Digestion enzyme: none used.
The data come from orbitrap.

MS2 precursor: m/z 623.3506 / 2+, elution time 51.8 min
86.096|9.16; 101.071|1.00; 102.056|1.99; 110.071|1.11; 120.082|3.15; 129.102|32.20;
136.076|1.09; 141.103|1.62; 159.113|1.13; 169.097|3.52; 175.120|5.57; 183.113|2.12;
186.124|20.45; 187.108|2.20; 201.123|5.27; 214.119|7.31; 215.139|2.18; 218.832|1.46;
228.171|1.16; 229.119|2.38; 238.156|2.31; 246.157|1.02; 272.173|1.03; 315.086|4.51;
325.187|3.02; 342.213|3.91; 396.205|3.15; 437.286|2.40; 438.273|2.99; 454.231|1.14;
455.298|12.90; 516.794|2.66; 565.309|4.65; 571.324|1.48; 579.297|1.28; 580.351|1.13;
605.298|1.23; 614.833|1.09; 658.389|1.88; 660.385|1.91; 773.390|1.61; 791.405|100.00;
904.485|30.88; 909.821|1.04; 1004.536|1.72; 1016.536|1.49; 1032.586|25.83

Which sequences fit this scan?
NVKIPENIYR
Assignment confidence: 0.98

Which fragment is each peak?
[(791.405, "y6"), (904.485, "y7"), (1032.586, "y8"), (186.124, "a2"), (455.298, "b4"), (86.096, "Imm-L/I"), (214.119, "b2"), (175.120, "y1"), (565.309, "y4"), (342.213, "b3"), (396.205, "y6 2+"), (325.187, "b3-NH3"), (438.273, "b4-NH3"), (516.794, "y8 2+"), (437.286, "b4-H2O"), (102.056, "Imm-E"), (773.390, "y6-H2O"), (228.171, "int. VK"), (454.231, "int. IPEN"), (136.076, "Imm-Y"), (614.833, "precursor-NH3 2+")]

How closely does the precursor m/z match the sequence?
Theoretical m/z = 623.3511, thus error = -0.9 ppm.

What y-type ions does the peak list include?
y1, y4, y6, y7 and y8.

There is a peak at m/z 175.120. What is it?
Assignment for m/z 175.120: y1, i.e. the last residue (R), charge 1+.